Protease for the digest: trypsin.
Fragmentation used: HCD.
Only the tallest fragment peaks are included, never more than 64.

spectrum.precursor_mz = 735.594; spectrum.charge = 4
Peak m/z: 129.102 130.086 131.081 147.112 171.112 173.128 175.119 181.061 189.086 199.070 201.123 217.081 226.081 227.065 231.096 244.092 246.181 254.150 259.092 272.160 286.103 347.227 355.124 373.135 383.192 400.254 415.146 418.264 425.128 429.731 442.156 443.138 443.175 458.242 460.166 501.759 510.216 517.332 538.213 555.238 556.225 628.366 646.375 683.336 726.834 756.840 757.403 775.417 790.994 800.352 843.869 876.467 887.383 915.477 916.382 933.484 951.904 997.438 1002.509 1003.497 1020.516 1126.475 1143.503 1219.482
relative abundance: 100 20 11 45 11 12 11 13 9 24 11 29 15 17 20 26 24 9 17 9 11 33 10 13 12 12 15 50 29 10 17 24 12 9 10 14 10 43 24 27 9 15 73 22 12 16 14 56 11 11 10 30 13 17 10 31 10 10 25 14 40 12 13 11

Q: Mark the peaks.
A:
147.112,y1 +K
246.181,y2 +V
347.227,y3 +T
418.264,y4 +A
517.332,y5 +V
646.375,y6 +E
775.417,y7 +E
876.467,y8 +T
933.484,y9 +G
1020.516,y10 +S
244.092,b2 +QD
373.135,b3 +E
460.166,b4 +S
1143.503,b10
129.102,y1-H2O
130.086,y1-NH3
400.254,y4-H2O
201.123,y4-NH3++
628.366,y6-H2O
757.403,y7-H2O
429.731,y8-H2O++
915.477,y9-H2O
458.242,y9-H2O++
1002.509,y10-H2O
1003.497,y10-NH3
501.759,y10-H2O++
226.081,b2-H2O
227.065,b2-NH3
355.124,b3-H2O
442.156,b4-H2O
443.138,b4-NH3
555.238,b5-H2O
556.225,b5-NH3
683.336,b6-H2O
997.438,b9-NH3
756.840,b13-NH3++
800.352,b14-NH3++
843.869,b15-NH3++
887.383,b16-NH3++
951.904,b17-NH3++
171.112,int VA
189.086,int ES-CO
199.070,int ES-H2O
217.081,int ES
231.096,int TE
254.150,int VAT-H2O
259.092,int EE
272.160,int VAT
443.175,int PSEE

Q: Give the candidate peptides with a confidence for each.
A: QDESLKPSEEKEESSSESGTEEVATVK (prob. 0.99)